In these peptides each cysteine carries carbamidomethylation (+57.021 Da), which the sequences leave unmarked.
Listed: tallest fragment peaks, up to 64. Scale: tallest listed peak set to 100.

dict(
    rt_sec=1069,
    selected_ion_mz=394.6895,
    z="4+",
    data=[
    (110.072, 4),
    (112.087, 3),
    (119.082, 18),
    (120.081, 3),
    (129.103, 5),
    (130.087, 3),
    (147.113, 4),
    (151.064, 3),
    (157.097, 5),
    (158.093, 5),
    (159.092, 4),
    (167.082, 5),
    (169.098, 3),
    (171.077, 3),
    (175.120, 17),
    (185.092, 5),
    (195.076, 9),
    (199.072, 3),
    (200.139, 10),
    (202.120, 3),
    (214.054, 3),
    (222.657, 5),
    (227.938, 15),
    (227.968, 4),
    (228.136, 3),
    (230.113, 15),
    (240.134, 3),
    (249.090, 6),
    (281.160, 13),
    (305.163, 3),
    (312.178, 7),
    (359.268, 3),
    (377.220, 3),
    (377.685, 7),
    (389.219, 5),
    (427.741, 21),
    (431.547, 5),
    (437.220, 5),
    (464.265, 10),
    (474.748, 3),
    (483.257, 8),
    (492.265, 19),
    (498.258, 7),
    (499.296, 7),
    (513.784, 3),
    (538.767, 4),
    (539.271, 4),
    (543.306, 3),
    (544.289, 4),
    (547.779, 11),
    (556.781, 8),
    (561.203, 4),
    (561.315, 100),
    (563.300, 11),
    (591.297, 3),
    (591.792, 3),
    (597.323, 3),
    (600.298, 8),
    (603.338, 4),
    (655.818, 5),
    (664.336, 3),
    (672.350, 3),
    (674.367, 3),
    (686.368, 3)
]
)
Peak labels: 175.120 is y1, 312.178 is y2, 498.258 is y3, 597.323 is y4, 377.220 is y5²⁺, 427.741 is y6²⁺, 492.265 is y7²⁺, 556.781 is y8²⁺, 600.298 is y9²⁺, 664.336 is y10²⁺, 249.090 is b2, 158.093 is y1-NH3, 483.257 is y7-H2O²⁺, 547.779 is y8-H2O²⁺, 591.297 is y9-H2O²⁺, 591.792 is y9-NH3²⁺, 655.818 is y10-NH3²⁺, 185.092 is b2-CH4SO, 543.306 is internal TRVW, 110.072 is immonium H, 112.087 is immonium R-NH3, 159.092 is immonium W
Best match: TM[+15.9949]QSEETRVWHR [confident]
Mods: oxidation on M2
Chemical formula: C65H102N22O22S
Error: +1.8 ppm
Intensity explained: 32%
Bond coverage: 10 of 11
Organism: Mus musculus

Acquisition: The study's record names Mus musculus and Heterocephalus glaber. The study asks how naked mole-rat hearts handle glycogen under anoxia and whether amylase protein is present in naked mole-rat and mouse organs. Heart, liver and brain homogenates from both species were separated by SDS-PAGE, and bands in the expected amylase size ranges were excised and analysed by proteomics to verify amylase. Proteins were cut into peptides with trypsin. MS instrument: Orbitrap Exploris 480 | fragmentation: HCD.